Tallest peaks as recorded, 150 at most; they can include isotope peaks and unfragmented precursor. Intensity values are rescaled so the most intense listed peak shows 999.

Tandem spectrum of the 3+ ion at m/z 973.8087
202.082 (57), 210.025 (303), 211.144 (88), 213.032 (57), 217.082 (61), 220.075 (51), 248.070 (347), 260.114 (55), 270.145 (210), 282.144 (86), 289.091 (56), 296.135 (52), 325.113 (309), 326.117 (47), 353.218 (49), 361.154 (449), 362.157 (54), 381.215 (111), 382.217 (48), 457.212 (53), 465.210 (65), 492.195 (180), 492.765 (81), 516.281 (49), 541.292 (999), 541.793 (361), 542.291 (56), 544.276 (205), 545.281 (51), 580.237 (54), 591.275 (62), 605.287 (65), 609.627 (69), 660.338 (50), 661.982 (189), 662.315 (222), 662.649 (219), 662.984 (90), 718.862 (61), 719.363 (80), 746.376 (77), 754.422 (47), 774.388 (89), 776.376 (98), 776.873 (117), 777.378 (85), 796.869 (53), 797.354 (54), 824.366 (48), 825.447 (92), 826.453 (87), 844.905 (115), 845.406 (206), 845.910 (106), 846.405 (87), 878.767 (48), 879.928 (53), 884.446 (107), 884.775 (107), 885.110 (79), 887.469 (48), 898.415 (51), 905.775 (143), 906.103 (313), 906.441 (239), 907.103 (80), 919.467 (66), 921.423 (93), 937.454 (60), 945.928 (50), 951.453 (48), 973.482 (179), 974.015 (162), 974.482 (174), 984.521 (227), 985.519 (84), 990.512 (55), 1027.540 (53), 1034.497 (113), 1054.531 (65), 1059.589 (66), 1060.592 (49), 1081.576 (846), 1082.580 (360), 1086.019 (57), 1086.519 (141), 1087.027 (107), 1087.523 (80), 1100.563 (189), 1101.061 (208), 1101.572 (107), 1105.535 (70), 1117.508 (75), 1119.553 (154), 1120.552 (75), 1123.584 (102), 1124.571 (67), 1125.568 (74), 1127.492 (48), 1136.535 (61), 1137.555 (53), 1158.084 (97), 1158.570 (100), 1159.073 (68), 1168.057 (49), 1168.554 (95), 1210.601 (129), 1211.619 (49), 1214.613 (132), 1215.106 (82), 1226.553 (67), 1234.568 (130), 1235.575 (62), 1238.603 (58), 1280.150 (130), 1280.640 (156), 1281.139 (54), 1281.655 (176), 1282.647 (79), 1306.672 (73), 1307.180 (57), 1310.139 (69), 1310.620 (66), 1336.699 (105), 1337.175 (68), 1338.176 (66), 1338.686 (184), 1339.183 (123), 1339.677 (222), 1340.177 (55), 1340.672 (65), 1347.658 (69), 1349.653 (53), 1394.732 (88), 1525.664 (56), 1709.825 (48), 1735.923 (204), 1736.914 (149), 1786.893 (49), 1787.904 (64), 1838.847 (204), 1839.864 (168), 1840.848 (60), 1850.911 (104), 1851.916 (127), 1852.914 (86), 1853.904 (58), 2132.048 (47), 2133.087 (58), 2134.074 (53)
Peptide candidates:
  SC(cam)LMIDPTEHPMLLAEPPLNTQQQR	99%
Elemental formula: C124H203N35O40S3
Error: -1.6 ppm
Backbone bonds with an ion: 15 of 24
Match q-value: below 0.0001
Residues the ladder does not order: S1-C2, P7-H10, P11-M12, T21-R25
Fragment annotation: 660.338 = y5, 774.388 = y6, 887.469 = y7, 984.521 = y8, 492.765 = y8^2, 1081.576 = y9, 541.292 = y9^2, 1210.601 = y10, 1281.655 = y11, 1394.732 = y12, 754.422 = y13^2, 1735.923 = y15, 1100.563 = y19^2, 1158.084 = y20^2, 1214.613 = y21^2, 1280.150 = y22^2, 1336.699 = y23^2, 248.070 = b2, 361.154 = b3, 492.195 = b4, 605.287 = b5, 1525.664 = b13, 1709.825 = b15, 1838.847 = b16, 220.075 = a2, 211.144 = internal PL, 457.212 = internal MIDP, 465.210 = internal PTEH, 362.157 = b3 iso1, 541.793 = y9^2 iso1, 542.291 = y9^2 iso2, 985.519 = y8 iso1, 1082.580 = y9 iso1, 1101.061 = y19^2 iso1, 1101.572 = y19^2 iso2, 1215.106 = y21^2 iso1, 1280.640 = y22^2 iso1, 1281.139 = y22^2 iso2, 1736.914 = y15 iso1, 1839.864 = b16 iso1

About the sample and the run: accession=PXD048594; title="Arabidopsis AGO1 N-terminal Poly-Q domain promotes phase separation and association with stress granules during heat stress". The sample originates from Arabidopsis thaliana. Sample details: material: seedlings, GFP immunoprecipitate. Peptides were generated by digestion with trypsin. Measured on Q Exactive Plus.